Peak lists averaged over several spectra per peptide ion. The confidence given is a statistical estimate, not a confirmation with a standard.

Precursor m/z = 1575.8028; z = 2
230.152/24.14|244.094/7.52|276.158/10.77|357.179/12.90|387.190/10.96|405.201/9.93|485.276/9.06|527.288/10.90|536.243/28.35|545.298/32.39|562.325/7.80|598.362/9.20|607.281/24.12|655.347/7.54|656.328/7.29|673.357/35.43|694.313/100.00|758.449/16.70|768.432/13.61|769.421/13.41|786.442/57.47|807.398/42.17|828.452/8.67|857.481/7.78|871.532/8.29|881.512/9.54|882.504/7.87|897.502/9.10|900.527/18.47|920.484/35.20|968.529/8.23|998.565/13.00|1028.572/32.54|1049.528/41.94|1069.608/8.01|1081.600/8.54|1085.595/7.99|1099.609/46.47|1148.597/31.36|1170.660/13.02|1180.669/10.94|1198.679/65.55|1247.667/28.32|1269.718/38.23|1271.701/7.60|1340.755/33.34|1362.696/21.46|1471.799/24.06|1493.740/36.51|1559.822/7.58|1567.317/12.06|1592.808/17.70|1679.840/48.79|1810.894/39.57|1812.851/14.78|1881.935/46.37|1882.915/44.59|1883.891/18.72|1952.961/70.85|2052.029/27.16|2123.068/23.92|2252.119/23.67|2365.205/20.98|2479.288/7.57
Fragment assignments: y2 +EK 276.158, y3 +E 405.201, y4 +M 536.243, y5 +A 607.281, y6 +S 694.313, y7 +I 807.398, y8 +L 920.484, y9 +E 1049.528, y10 +V 1148.597, y11 +V 1247.667, y12 +D 1362.696, y13 +M 1493.740, y14 +V 1592.808, y15 +S 1679.840, y16 +M 1810.894, y18 +AA 1952.961, y19 +V 2052.029, y20 +A 2123.068, y21 +E 2252.119, y22 +I 2365.205, b5 545.298, b6 +Q 673.357, b7 +I 786.442, b9 +IE 1028.572, b10 +A 1099.609, b11 +V 1198.679, b12 +A 1269.718, b13 +A 1340.755, b14 +M 1471.799, y3-H2O 387.190, b5-H2O 527.288, b6-H2O 655.347, b6-NH3 656.328, b7-H2O 768.432, b7-NH3 769.421, b8-H2O 881.512, b8-NH3 882.504, b10-H2O 1081.600, b11-H2O 1180.669, a7 758.449, prec-NH3^2 1567.317, internal TK 230.152, internal DQ 244.094, internal DQI 357.179, internal KDQI 485.276
Match: SITKDQIIEAVAAMSVMDVVELISAMEEK (confidence 0.99)
Source protein: Large ribosomal subunit protein bL12 (rplL, P0A7K2) | Protein's organism: Escherichia coli

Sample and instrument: Origin (species): Escherichia coli. The technique used to fragment the peptides was HCD.